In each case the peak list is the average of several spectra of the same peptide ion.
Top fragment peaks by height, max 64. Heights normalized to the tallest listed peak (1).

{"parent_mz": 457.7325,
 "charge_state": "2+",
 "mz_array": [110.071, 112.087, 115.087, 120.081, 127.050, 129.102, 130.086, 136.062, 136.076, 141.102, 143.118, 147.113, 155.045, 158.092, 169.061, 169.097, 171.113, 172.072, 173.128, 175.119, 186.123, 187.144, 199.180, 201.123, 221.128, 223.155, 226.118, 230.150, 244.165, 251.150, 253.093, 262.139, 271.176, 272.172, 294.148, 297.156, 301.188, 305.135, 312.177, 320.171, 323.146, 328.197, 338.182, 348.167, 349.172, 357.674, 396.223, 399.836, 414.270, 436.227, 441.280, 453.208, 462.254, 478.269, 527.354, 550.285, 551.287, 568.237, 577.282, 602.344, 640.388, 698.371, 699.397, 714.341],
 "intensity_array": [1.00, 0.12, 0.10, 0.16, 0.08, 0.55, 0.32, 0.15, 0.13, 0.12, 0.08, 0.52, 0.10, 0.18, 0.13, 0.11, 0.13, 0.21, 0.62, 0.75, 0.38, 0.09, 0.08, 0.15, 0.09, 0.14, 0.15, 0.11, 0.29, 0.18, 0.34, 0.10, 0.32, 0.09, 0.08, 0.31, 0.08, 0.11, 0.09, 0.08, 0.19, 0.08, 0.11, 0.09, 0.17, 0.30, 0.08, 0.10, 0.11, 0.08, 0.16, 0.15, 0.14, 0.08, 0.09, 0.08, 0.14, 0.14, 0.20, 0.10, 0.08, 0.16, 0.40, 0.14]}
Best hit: SLHDLSDK (prob. 99%)
Modified residues: none
Formula: C38H63N11O15
Explained intensity: 37%
Bond coverage: 6 of 7
Protein's organism: Escherichia coli
Assigned peaks:
imm(H): 110.071
y1-H2O+: 129.102
y1-NH3+: 130.086
y1+: 147.113
a2+: 173.128
b2+: 201.123
y2+: 262.139
b3-H2O+: 320.171
b3+: 338.182
y3+: 349.172
y6++: 357.674
b4+: 453.208
y4+: 462.254
y5+: 577.282
y6+: 714.341

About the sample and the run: Derived from Escherichia coli. The technique used to fragment the peptides was HCD.